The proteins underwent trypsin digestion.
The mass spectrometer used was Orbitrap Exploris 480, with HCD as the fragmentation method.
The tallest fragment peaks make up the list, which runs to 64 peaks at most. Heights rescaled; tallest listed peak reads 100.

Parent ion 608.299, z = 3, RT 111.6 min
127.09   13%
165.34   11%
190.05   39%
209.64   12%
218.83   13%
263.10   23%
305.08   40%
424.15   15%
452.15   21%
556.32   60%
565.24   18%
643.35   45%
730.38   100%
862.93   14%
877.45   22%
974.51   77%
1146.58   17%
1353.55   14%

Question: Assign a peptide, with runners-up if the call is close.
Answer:
#1 [Acetyl]-M[Oxidation]DFLLGNPFSSPVGQR (confidence 99%)

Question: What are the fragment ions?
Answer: 190.05 [b1+], 263.10 [int(DF)], 305.08 [b2+], 424.15 [a3+], 452.15 [b3+], 556.32 [y5+], 565.24 [b4+], 643.35 [y6+], 730.38 [y7+], 877.45 [y8+], 974.51 [y9+]

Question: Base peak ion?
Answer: That's y7+ at m/z 730.38, in other words the last 7 residues (SSPVGQR), charge 1+.